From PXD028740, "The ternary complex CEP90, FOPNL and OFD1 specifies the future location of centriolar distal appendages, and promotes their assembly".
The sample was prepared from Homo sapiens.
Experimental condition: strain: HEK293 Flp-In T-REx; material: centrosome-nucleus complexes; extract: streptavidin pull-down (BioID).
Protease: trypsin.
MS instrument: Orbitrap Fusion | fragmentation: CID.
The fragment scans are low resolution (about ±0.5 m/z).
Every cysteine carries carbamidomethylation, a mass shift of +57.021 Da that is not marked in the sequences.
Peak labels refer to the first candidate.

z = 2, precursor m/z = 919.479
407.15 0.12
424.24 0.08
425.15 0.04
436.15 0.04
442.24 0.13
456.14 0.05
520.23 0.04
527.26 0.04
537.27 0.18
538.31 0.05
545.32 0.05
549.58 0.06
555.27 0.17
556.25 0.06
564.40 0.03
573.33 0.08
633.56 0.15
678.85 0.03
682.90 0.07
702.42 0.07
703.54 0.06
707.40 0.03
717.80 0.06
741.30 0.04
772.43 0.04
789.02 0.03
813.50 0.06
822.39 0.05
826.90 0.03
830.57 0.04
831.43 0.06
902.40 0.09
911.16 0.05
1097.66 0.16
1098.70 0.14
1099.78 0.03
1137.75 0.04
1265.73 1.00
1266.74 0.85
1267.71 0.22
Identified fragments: 1265.73 [y12], 1266.74 [y12 isotope], 555.27 [b6-H2O], 1097.66 [y10], 633.56 [y12^2], 573.33 [b6], 702.42 [y6], 682.90 [y13^2], 549.58 [y10^2], 556.25 [b6-H2O isotope], 813.50 [y7-NH3], 456.14 [b5-H2O], 545.32 [a6], 741.30 [b8], 830.57 [y7]
Shortlist:
- GDTLSVPAPAVQPEESLK (85%)
Modifications: none | Elemental formula: C80H132N20O29 | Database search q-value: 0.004 | Protein match: MICOS complex subunit MIC60 (IMMT, Q16891) | Residues: 153-170 | Observed mass: 1836.943 Da | Specificity: one end was not made by the enzyme | Residues the ladder does not order: G1-S5, P7-A8, P9-V11, P13-K18